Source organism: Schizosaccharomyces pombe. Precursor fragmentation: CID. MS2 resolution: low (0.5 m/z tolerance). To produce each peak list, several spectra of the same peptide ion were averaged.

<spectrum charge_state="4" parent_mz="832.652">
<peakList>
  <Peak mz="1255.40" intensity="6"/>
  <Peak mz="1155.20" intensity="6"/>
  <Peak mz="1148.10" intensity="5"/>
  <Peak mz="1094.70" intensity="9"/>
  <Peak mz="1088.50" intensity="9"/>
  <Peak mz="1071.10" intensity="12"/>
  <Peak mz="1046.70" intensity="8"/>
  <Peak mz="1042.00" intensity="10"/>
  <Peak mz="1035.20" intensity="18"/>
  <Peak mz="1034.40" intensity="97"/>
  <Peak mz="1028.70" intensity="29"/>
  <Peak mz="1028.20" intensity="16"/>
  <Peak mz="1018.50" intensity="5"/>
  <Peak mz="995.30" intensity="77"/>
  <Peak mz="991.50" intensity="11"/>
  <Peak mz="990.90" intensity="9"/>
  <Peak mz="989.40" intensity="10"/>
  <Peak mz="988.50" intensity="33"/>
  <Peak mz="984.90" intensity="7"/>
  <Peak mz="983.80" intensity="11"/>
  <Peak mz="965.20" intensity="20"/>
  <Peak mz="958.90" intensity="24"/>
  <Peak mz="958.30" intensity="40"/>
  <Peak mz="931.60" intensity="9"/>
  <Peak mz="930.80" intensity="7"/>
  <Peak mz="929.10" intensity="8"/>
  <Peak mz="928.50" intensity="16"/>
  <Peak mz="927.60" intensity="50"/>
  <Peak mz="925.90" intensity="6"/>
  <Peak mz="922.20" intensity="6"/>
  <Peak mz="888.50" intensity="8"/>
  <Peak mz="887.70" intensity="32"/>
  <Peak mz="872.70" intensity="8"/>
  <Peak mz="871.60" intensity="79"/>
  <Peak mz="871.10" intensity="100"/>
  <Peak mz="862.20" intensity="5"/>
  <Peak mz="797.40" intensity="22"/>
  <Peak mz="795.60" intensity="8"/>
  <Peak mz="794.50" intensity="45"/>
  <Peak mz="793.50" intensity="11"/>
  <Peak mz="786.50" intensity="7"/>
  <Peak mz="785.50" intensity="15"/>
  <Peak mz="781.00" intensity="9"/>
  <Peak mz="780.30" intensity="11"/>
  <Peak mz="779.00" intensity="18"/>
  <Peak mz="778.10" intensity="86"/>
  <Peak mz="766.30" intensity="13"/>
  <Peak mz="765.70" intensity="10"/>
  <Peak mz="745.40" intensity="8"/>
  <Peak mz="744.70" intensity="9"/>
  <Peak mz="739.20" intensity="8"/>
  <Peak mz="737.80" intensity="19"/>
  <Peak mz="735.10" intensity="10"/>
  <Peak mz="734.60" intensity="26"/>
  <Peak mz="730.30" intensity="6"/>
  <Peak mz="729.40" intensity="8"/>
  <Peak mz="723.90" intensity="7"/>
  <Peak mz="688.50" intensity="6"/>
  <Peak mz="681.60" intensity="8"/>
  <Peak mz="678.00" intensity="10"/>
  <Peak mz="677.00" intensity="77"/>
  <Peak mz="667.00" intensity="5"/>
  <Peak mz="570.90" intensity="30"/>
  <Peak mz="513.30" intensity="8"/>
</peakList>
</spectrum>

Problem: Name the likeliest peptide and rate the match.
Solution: VQEVPHEGPIC[Carbamidomethyl]DLLWSDPDDRPGWGISPR (almost certain)

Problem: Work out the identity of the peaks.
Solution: 570.90 [y10++]; 677.00 [y12++]; 734.60 [y13++]; 778.10 [y14++]; 871.10 [y15++]; 927.60 [y16++]; 1042.00 [y18++]; 925.90 [y24+++]; 958.30 [y25+++]; 991.50 [y26+++]; 1034.40 [y27+++]; 681.60 [b12++]; 737.80 [b13++]; 794.50 [b14++]; 887.70 [b15++]; 988.50 [b17++]; 1094.70 [b19++]; 785.50 [b14-H2O++]

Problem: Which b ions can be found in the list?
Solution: b12, b13, b14, b15, b17 and b19.

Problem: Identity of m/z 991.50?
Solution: That's y26+++ at m/z 991.50, in other words the last 26 residues (VPHEGPICDLLWSDPDDRPGWGISPR), charge 3+.